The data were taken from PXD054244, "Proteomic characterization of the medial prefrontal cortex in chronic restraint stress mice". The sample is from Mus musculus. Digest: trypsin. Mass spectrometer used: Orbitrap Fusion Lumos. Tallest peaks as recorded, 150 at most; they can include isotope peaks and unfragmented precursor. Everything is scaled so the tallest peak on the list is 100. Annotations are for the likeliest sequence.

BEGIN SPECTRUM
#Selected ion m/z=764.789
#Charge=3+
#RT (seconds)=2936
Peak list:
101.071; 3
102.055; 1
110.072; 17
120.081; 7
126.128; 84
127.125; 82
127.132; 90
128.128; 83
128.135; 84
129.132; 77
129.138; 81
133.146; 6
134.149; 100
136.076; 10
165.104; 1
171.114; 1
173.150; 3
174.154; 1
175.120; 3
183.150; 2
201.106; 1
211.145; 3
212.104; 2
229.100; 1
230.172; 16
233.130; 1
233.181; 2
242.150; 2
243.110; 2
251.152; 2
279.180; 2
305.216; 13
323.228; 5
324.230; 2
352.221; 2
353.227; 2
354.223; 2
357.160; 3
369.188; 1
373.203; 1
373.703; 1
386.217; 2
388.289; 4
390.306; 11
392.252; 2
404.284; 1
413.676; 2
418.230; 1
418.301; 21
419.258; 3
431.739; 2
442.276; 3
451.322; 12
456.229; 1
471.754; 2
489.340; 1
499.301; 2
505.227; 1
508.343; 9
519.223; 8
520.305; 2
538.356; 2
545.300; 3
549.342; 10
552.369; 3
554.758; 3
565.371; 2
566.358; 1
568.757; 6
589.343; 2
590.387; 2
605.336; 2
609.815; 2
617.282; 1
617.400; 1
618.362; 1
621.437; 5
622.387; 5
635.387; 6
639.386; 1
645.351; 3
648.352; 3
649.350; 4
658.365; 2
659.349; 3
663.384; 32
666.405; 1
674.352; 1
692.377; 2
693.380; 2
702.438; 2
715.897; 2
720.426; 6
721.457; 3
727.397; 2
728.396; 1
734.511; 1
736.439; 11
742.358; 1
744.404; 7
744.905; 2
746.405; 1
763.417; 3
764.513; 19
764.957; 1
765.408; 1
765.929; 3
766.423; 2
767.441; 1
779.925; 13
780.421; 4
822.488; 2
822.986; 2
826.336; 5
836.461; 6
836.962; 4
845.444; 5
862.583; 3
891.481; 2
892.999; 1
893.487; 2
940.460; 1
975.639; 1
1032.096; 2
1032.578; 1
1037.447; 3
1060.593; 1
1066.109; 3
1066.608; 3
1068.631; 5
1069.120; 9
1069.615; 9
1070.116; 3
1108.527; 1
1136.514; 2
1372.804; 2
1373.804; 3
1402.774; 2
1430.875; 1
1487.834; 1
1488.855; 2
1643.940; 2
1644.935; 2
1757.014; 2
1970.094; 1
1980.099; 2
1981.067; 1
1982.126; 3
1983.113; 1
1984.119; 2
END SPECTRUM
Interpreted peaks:
- y1, 451.322
- y2, 508.343
- y3, 621.437
- y4, 734.511
- y6, 862.583
- y7, 975.639
- y11, 1430.875
- y13^2+, 822.488
- b1, 392.252
- b2, 520.305
- b3, 649.350
- b5^2+, 431.739
- b8^2+, 609.815
- b9^2+, 659.349
- b10^2+, 715.897
- b11^2+, 744.404
- b12^2+, 779.925
- b13^2+, 836.461
- b14^2+, 892.999
- b5-17, 845.444
- b6-17^2+, 471.754
- immonium Q, 101.071
- immonium E, 102.055
- tag ion, 305.216
- tag reporter, 126.128
- tag reporter, 127.125
- tag reporter, 127.132
- tag reporter, 128.128
- tag reporter, 128.135
- tag reporter, 129.132
- tag reporter, 129.138
- tag reporter, 133.146
- tag reporter, 134.149
- b11^2+ M+1, 744.905
- b12^2+ M+1, 780.421
- y13^2+ M+1, 822.986
- b13^2+ M+1, 836.962
Top candidate: [+304.2071]-SQEGRPMQVIGALIGK[+304.2071], confident
Modifications: a TMTpro tag on the N-terminus and a TMTpro tag on K16; Chemical formula: C88[13C]14H176N24[15N]4O28S; Theoretical neutral mass: 2291.3281 Da; Matched intensity: 67%; Backbone bonds with an ion: 12 of 15; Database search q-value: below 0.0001; Organism: Mus musculus